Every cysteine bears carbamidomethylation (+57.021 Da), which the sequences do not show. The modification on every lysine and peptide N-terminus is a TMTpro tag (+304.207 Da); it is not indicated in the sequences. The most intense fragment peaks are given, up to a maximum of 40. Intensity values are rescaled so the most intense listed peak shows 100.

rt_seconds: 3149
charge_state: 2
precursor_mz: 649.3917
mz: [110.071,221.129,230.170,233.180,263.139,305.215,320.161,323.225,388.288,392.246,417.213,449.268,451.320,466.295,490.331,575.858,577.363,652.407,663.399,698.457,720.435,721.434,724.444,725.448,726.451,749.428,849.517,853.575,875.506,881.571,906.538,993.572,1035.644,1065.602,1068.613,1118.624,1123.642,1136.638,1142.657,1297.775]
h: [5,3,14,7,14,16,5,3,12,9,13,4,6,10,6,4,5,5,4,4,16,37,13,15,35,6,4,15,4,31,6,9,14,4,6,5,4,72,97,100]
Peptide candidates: {"SGKPGPF": "98%"}
PTMs: only the fixed ones
Precursor mass error: +0.1 ppm
Share of listed intensity explained: 36%
Neutral mass: 1296.769 Da
Termini: one end was not made by the enzyme
Residues whose order the peaks leave open: P6-F7
Peaks accounted for: y2 (263.14), y3 (320.16), y4 (417.21), y5 (849.52), y6 (906.54), b1 (392.25), b2 (449.27), b3 (881.57), b5 (1035.64), a3 (853.58), p (1297.78), cleaved tag (305.22)

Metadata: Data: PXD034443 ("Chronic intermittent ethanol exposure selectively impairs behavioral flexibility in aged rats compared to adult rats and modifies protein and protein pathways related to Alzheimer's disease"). Source organism: Rattus norvegicus. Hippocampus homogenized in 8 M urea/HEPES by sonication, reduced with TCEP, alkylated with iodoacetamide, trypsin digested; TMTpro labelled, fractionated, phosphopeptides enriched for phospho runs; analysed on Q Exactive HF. Experimental condition: material: hippocampus; time: young adult (8 weeks old at start); tmt mix: ethanol gavage and water gavage rats; fraction: 11. Proteins were subjected to digestion with trypsin. Instrument: Q Exactive HF.